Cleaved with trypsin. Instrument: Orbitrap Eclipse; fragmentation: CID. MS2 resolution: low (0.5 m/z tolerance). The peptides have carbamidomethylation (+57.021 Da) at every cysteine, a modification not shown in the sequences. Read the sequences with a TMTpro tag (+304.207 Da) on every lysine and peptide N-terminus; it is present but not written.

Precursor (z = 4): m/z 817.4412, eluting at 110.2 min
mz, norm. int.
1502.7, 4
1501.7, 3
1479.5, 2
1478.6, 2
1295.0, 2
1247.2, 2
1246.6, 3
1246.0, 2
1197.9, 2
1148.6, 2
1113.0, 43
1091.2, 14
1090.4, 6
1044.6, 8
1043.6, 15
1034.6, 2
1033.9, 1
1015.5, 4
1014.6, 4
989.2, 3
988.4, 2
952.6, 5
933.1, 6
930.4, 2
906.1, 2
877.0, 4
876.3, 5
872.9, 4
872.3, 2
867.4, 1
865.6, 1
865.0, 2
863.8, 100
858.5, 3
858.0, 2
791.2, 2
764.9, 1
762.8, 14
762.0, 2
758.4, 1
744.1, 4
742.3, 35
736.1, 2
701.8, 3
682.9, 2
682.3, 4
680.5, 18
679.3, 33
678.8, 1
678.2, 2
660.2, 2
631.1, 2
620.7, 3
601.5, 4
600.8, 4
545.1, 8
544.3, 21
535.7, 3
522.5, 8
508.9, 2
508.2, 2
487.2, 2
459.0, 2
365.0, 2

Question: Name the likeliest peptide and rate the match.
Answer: SSTVPPGLPVYLDLCYIPNHSNSK
Estimated probability: 99%

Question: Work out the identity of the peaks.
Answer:
- b8²⁺, 522.5
- y7²⁺, 544.3
- y8²⁺, 600.8
- b4, 679.3
- b4 iso1, 680.5
- y9²⁺, 682.3
- y16³⁺, 742.3
- y10²⁺, 762.8
- y5-H2O, 858.5
- y20³⁺ or b14-H2O²⁺, 863.8
- b7, 930.4
- y13²⁺, 933.1
- b15²⁺, 952.6
- y14²⁺, 1014.6
- b8, 1043.6
- b8 iso1, 1044.6
- y16²⁺, 1113.0
- y19²⁺, 1246.0

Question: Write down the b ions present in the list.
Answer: b4, b7, b8 and b15.

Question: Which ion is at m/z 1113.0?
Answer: You are looking at y16²⁺ at m/z 1113.0, which corresponds to the last 16 residues (PVYLDLCYIPNHSNSK), charge 2+.

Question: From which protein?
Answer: Microtubule-associated protein 1B (Map1b, P14873), residues 2343 to 2366.